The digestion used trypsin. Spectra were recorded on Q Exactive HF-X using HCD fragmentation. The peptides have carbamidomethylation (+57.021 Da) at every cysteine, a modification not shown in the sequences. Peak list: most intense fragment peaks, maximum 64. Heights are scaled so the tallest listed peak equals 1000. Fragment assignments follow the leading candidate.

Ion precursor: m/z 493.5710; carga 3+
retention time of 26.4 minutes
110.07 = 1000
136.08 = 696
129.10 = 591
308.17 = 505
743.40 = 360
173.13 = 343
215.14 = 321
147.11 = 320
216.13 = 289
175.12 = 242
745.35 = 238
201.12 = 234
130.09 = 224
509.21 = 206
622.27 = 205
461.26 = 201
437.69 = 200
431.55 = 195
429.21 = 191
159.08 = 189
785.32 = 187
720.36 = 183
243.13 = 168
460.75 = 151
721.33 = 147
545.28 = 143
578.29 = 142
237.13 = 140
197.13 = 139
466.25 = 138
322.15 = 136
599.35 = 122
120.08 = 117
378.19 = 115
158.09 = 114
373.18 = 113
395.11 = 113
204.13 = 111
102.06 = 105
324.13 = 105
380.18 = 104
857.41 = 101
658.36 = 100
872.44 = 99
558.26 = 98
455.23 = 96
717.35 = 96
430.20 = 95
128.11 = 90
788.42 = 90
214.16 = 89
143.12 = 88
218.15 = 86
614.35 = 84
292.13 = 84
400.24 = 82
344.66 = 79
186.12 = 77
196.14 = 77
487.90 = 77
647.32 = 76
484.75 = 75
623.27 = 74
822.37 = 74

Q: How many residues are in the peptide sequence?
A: 14 amino acid residues.

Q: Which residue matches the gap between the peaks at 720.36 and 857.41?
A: Between the peaks lies a gap of 137.05, matching histidine (H), for which the residue mass is 137.06.

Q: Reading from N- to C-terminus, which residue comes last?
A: Lysine, written K.

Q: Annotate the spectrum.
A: y(1)+ +K = 147.11, y(2)+ +G = 204.13, y(4)+ +SS = 378.19, y(7)+ +DVQ = 720.36, y(8)+ +H = 857.41, y(8)++ = 429.21, y(11)++ +NAL = 578.29, y(12)+++ +H = 431.55, y(13)+++ +A = 455.23, b(3)+ +DAH = 324.13, b(5)+ +NA = 509.21, b(7)++ +LH = 380.18, b(8)++ +D = 437.69, y(1)-H2O+ = 129.10, y(1)-NH3+ = 130.09, y(2)-H2O+ = 186.12, a(2)+ = 159.08, precursor-NH3+++ = 487.90, imm H = 110.07

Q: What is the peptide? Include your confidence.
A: DAHNALHDVQSSGK, very strong